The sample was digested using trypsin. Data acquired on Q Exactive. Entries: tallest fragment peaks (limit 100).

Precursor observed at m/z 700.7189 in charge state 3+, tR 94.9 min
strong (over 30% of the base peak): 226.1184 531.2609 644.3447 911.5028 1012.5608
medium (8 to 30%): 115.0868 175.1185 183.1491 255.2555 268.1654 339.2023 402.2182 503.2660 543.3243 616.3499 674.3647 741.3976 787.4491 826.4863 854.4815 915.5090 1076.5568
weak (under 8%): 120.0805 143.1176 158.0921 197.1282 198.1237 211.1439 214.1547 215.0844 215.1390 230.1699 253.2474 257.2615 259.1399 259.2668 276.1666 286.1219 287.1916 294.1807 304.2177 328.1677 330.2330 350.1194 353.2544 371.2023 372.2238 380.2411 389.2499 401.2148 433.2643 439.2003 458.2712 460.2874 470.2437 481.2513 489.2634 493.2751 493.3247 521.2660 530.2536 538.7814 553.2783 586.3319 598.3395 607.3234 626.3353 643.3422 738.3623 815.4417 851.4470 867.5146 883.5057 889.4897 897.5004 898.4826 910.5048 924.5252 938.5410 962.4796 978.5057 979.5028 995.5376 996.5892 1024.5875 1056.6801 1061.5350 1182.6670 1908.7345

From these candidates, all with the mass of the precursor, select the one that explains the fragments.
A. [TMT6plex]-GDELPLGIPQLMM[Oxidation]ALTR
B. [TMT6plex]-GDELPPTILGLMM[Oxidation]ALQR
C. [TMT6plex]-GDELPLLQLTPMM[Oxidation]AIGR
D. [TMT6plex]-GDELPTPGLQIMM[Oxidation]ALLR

Option A, [TMT6plex]-GDELPLGIPQLMM[Oxidation]ALTR.

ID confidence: very likely
Peak identities:
158.0921 → y1-NH3
175.1185 → y1
183.1491 → internal-LP-CO
197.1282 → internal-LT-H2O
198.1237 → internal-PQ-CO
211.1439 → internal-LP
215.1390 → internal-LT
226.1184 → internal-PQ
230.1699 → whole tag
259.1399 → y2-NH3
268.1654 → internal-PLG
276.1666 → y2
287.1916 → b1
339.2023 → internal-IPQ
350.1194 → internal-MM[Oxidation]A
372.2238 → y3-NH3
389.2499 → y3
402.2182 → b2
460.2874 → y4
470.2437 → internal-PQLM
481.2513 → y8-H2O^2
503.2660 → a3
531.2609 → b3
538.7814 → y9^2
543.3243 → y5-CH4SO
607.3234 → y5
616.3499 → a4
626.3353 → b4-H2O
644.3447 → b4
674.3647 → y6-CH4SO
738.3623 → y6
741.3976 → b5
787.4491 → y7-CH4SO
826.4863 → a6
851.4470 → y7
854.4815 → b6
883.5057 → a7
898.4826 → y16-H2O^2
911.5028 → b7
915.5090 → y8-CH4SO
962.4796 → y8-NH3
979.5028 → y8
996.5892 → a8
1012.5608 → y9-CH4SO
1024.5875 → b8
1076.5568 → y9
1182.6670 → y11-CH4SO